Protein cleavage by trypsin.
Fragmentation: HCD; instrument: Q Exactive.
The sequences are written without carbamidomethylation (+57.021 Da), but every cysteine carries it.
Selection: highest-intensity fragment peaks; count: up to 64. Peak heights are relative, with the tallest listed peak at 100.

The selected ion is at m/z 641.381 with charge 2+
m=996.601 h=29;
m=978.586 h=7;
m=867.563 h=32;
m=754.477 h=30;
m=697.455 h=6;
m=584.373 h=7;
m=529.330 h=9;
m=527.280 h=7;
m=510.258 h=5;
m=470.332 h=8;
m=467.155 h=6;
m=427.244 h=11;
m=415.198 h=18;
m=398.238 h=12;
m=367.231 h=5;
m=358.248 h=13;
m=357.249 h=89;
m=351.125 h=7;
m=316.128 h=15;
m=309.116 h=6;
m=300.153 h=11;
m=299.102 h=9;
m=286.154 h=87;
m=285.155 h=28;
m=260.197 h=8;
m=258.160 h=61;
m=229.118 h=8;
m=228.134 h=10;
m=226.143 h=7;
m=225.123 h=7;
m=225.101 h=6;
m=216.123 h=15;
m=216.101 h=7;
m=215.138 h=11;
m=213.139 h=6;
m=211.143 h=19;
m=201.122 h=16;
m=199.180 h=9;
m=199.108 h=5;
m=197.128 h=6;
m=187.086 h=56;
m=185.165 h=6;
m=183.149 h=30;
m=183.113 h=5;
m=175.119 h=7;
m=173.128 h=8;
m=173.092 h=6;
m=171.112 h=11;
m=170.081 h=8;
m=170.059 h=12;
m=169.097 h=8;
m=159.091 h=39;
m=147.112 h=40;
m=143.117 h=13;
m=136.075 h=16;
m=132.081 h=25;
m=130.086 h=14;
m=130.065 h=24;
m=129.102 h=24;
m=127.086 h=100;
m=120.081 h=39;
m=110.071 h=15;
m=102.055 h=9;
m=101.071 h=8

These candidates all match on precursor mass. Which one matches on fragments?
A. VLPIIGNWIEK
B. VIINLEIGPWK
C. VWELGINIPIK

Option: C; peptide: VWELGINIPIK.

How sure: very high
Identified fragments: 147.112 y1, 260.197 y2, 357.249 y3, 470.332 y4, 584.373 y5, 697.455 y6, 754.477 y7, 867.563 y8, 996.601 y9, 286.154 b2, 415.198 b3, 129.102 y1-18, 130.086 y1-17, 978.586 y9-18, 258.160 a2, 143.117 internal-LG-28, 171.112 internal-LG, 183.149 internal-IP-28, 211.143 internal-IP, 228.134 internal-IN, 285.155 internal-GIN, 300.153 internal-ELG, 316.128 internal-WE, 398.238 internal-LGIN, 102.055 imm(E), 159.091 imm(W)